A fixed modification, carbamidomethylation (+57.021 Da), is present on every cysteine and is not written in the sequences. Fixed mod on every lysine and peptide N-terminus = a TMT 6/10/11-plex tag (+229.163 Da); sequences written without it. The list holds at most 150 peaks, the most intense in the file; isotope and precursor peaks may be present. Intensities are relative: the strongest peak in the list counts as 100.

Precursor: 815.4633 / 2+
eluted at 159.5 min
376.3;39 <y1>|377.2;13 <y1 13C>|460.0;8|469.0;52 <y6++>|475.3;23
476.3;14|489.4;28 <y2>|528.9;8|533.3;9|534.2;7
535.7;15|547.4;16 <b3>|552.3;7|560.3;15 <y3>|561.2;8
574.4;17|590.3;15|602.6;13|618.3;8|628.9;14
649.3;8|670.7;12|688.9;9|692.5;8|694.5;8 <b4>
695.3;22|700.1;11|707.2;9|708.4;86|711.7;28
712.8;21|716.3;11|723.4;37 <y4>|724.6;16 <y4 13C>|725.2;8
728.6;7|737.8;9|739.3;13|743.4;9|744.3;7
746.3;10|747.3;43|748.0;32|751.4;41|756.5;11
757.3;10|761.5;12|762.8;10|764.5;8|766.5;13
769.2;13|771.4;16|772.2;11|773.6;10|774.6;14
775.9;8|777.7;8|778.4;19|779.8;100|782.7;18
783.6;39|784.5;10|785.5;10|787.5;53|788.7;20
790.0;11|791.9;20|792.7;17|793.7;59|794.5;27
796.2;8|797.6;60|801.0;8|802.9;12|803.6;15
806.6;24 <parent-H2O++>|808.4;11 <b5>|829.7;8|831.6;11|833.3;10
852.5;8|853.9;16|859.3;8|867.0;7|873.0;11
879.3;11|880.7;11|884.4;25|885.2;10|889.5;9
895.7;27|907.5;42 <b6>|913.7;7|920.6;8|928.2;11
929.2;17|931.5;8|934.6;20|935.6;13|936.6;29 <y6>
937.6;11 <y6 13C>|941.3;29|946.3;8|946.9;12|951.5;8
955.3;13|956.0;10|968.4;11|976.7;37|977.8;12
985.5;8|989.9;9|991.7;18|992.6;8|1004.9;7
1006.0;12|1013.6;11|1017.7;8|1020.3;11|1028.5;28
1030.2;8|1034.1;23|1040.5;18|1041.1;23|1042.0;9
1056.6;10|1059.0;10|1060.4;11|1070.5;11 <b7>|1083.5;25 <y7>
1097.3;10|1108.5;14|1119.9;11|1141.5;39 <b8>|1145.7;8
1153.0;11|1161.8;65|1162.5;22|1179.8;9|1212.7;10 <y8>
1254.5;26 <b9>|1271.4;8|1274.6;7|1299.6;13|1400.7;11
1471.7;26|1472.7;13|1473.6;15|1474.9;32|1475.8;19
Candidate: TSEFNVYALK - strong
PTMs: only the fixed ones
Elemental formula: C70[13C]8H122N14[15N]2O21
Matched intensity: 17%
Backbone bonds with an ion: 8 of 9
Protein match: Platelet-derived growth factor receptor alpha (Pdgfra, P26618)
Residues: 200-209
Taxon: Mus musculus
Neutral mass: 1628.912 Da
Order not fixed by the main ion series: T1-S2

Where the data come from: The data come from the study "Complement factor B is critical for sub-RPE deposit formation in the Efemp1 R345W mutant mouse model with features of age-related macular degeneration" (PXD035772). Taxon: Mus musculus. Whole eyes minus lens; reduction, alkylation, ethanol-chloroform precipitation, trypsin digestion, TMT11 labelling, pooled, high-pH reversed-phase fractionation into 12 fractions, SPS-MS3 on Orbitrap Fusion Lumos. The digesting enzyme was trypsin. Fragmentation: CID; instrument: Orbitrap Fusion Lumos. Fragment tolerance: 0.5 m/z.